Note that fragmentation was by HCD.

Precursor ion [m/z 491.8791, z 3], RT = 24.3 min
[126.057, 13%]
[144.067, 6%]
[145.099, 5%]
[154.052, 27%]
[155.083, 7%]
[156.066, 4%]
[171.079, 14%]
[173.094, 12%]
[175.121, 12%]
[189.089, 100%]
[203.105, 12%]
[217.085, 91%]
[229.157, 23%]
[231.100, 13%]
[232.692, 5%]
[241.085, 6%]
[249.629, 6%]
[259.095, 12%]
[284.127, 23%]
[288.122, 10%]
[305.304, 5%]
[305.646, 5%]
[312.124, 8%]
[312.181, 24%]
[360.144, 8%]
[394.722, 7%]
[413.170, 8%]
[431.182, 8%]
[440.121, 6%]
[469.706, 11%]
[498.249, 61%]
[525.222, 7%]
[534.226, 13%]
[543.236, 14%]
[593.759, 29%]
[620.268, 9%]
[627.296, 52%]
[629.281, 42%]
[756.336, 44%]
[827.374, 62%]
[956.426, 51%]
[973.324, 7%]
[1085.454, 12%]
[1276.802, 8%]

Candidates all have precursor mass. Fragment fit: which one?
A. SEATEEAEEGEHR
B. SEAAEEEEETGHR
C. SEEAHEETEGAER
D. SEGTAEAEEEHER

A, i.e. SEATEEAEEGEHR. b and y ions matched: 14 for A, 6 for B, 3 for C and 3 for D.

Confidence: 99%
Peak assignments: 175.121 = y(1), 312.181 = y(2), 498.249 = y(4), 249.629 = y(4)^2+, 627.296 = y(5), 756.336 = y(6), 827.374 = y(7), 956.426 = y(8), 1085.454 = y(9), 543.236 = y(9)^2+, 593.759 = y(10)^2+, 629.281 = y(11)^2+, 217.085 = b(2), 288.122 = b(3), 469.706 = y(8)-H2O^2+, 534.226 = y(9)-H2O^2+, 620.268 = y(11)-H2O^2+, 189.089 = a(2), 145.099 = int AT-CO, 155.083 = int AT-H2O, 173.094 = int AT, 203.105 = int TE-CO, 231.100 = int TE, 241.085 = int EE-H2O, 259.095 = int EE, 360.144 = int TEE, 431.182 = int EATE